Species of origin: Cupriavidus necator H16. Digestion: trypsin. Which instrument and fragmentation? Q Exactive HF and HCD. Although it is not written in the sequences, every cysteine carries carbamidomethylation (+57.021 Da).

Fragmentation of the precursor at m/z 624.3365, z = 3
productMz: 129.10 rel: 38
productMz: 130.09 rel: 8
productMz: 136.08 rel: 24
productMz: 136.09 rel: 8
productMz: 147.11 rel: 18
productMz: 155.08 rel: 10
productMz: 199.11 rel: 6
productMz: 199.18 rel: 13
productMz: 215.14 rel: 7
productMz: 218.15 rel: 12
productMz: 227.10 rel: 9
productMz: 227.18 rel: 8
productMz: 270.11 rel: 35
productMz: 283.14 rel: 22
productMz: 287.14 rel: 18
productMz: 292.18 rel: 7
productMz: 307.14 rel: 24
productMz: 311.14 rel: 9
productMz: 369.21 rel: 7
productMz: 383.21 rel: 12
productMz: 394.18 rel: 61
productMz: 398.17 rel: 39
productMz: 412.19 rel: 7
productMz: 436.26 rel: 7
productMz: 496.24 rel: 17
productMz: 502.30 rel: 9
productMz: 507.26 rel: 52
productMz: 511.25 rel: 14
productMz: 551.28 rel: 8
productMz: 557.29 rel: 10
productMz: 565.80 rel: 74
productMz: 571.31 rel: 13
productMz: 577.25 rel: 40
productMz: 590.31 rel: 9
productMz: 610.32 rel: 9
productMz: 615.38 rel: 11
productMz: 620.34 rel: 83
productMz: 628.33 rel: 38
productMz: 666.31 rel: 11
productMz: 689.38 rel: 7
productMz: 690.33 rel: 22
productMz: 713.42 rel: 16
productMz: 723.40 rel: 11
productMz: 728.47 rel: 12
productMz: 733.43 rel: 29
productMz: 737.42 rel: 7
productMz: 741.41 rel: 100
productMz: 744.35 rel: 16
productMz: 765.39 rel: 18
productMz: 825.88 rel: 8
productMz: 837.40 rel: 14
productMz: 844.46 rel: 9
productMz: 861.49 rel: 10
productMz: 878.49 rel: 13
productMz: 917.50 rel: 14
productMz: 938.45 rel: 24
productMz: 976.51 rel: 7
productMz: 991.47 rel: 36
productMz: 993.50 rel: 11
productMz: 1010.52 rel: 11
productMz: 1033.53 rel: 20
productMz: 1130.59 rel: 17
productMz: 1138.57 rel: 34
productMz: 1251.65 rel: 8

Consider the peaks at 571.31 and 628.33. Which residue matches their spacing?
Gap of 57.02 observed, consistent with residue mass 57.02 for glycine (G).

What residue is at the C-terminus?
K, lysine.

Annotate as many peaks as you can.
* 147.11 = y1 +K
* 307.14 = y2 +C
* 394.18 = y3 +S
* 507.26 = y4 +L
* 620.34 = y5 +I
* 733.43 = y6 +I
* 861.49 = y7 +Q
* 976.51 = y8 +D
* 1033.53 = y9 +G
* 1130.59 = y10 +P
* 565.80 = y10^2
* 571.31 = b5
* 628.33 = b6 +G
* 741.41 = b7 +L
* 1010.52 = b10 +PGD
* 1138.57 = b11 +Q
* 1251.65 = b12 +I
* 129.10 = y1-18
* 130.09 = y1-17
* 844.46 = y7-17
* 557.29 = y10-17^2
* 610.32 = b6-18
* 723.40 = b7-18
* 993.50 = b10-17
* 713.42 = a7
* 155.08 = internal PG
* 199.18 = internal II-28
* 227.18 = internal II
* 270.11 = internal PGD
* 398.17 = internal PGDQ
* 511.25 = internal PGDQI

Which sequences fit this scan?
1. KAEEIGLPGDQIILSCK (99%)

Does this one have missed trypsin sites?
Yes, 1; the enzyme did not cut after K1.

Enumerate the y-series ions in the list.
y1, y2, y3, y4, y5, y6, y7, y8, y9 and y10.

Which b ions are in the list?
b5, b6, b7, b10, b11 and b12.